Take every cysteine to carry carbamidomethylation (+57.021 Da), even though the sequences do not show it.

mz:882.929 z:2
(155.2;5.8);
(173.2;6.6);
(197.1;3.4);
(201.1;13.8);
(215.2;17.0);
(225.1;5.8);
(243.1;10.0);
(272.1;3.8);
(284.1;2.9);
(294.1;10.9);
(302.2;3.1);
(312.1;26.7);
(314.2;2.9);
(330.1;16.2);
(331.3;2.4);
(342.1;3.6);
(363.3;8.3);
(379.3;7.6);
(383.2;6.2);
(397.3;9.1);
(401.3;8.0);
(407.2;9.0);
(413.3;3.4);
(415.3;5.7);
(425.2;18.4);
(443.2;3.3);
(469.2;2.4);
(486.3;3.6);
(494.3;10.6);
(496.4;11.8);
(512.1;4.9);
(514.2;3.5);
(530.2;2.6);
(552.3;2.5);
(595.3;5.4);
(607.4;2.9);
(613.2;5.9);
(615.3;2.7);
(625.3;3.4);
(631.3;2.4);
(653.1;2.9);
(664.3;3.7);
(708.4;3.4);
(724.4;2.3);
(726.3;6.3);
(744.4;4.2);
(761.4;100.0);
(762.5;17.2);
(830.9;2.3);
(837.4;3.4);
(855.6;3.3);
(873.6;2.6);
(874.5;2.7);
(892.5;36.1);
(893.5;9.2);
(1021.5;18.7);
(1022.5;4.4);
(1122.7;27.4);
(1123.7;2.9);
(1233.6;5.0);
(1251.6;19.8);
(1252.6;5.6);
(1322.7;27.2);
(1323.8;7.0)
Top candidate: EISIAETEMPGLMSTR 99%
Elemental formula: C73H125N19O27S2
Theoretical neutral mass: 1763.8434 Da
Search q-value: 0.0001
Organism: Methylorubrum extorquens
Observed mass: 1763.843 Da
Order taken from the database: E1-I2, S14-R16
Annotation: y3 = 363.3, y4 = 494.3, y5 = 607.4, y6 = 664.3, y7 = 761.4, y8 = 892.5, y9 = 1021.5, y10 = 1122.7, y11 = 1251.6, y12 = 1322.7, b2 = 243.1, b3 = 330.1, b4 = 443.2, b5 = 514.2, b8 = 873.6, y11-H2O = 1233.6, b2-H2O = 225.1, b3-H2O = 312.1, b4-H2O = 425.2, b5-H2O = 496.4, b6-H2O = 625.3, b7-H2O = 726.3, a2 = 215.2, a3 = 302.2, a4 = 415.3, a5 = 486.3, a6 = 615.3, y7+i = 762.5, y8+i = 893.5, y9+i = 1022.5, y10+i = 1123.7, y11+i = 1252.6, y12+i = 1323.8

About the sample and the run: Taxon: Methylorubrum extorquens PA1. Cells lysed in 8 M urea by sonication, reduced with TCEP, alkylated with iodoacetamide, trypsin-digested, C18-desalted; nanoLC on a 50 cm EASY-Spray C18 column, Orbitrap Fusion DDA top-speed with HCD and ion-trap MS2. The sample: strain: PA1; material: bacterial cells. The peptides result from digestion with trypsin. The fragmentation method was HCD, and the measurements were made on Orbitrap Fusion. The fragment scans are low resolution (about ±0.5 m/z).